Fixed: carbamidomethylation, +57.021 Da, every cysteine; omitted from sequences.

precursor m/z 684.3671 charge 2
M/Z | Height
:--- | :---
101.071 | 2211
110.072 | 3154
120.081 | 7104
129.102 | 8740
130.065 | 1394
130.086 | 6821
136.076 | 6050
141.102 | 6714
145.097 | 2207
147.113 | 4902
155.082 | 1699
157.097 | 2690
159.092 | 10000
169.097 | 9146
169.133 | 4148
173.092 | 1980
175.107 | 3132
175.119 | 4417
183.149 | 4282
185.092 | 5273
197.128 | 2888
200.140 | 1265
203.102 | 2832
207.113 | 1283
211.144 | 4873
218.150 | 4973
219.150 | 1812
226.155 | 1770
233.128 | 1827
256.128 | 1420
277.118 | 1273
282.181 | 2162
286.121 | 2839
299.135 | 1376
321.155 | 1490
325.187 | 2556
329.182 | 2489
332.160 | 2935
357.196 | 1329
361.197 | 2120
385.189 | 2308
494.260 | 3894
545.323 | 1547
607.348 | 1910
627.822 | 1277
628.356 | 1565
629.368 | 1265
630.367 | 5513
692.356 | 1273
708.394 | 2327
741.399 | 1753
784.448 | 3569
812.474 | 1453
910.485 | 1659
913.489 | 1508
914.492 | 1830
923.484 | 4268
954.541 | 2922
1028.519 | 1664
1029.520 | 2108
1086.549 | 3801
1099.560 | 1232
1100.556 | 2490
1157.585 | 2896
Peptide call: LPAYSQTLFEAK
Match confidence: 99%
Modified residues: none | Calculated monoisotopic mass: 1366.7133 Da | From protein: Cyanate hydratase (cyn1, Q871Z4) | Neutral mass: 1366.720 Da
Interpreted peaks: 101.07 is immonium Q; 120.08 is immonium F; 129.10 is y(1)-H2O; 130.09 is y(1)-NH3; 136.08 is immonium Y; 147.11 is y(1); 183.15 is a(2); 200.14 is y(2)-H2O; 211.14 is b(2); 218.15 is y(2); 282.18 is b(3); 329.18 is y(3)-H2O; 332.16 is internal PAY; 494.26 is y(4); 607.35 is y(5); 627.82 is y(11)^2; 708.39 is y(6); 923.48 is y(8); 1086.55 is y(9); 1157.59 is y(10)

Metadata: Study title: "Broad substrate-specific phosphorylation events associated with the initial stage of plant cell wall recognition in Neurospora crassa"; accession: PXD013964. The sample was taken from Neurospora crassa. Digestion was done with trypsin. The instrument in this experiment was Q Exactive.